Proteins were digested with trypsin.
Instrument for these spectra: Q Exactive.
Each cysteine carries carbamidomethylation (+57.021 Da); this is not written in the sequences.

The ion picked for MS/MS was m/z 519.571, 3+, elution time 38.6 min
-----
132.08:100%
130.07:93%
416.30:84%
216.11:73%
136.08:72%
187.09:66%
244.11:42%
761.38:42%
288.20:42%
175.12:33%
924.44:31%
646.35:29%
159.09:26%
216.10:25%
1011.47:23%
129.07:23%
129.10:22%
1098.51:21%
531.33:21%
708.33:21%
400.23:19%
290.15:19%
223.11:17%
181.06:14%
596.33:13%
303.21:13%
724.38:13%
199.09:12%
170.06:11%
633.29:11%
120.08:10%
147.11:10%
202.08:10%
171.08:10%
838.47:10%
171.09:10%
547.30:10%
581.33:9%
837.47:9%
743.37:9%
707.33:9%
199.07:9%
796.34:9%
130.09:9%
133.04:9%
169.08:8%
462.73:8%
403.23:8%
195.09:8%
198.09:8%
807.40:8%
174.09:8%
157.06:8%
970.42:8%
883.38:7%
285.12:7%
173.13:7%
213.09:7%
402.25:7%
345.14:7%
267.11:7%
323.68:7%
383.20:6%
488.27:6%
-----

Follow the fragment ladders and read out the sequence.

The neutral mass is 1555.691 Da for the 3+ precursor at m/z 519.571.

From the C-terminus, the y series, with water plus one proton (19.018) as its origin:
y1 147.11: +128.09 = K
y2 303.21: +156.10 = R
y3 416.30: +113.09 = L/I
y4 531.33: +115.03 = D
y5 646.35: +115.02 = D
y6 761.38: +115.03 = D
y7 924.44: +163.06 = Y
y8 1011.47: +87.03 = S
y9 1098.51: +87.04 = S
MH+ minus the last y ion: 458.19 = a gap (residues unknown)

Together the steps give [458.19 Da]SSYDDDLRK, with each open stretch written as its mass. Each L may be isoleucine.

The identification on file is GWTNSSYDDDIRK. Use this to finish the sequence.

458.19: GWTN, 458.191 by calculation
Total: 1555.690 Da calculated, 1555.691 Da from the precursor.

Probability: 0.99
Fragment matches: 416.30 [y3], 216.11 [a2], 136.08 [immonium Y], 244.11 [b2], 761.38 [y6], 924.44 [y7], 646.35 [y5], 159.09 [immonium W], 1011.47 [y8], 129.10 [y1-H2O], 1098.51 [y9], 531.33 [y4], 303.21 [y2], 147.11 [y1], 743.37 [y6-H2O], 130.09 [y1-NH3], 462.73 [y7^2], 323.68 [y5^2]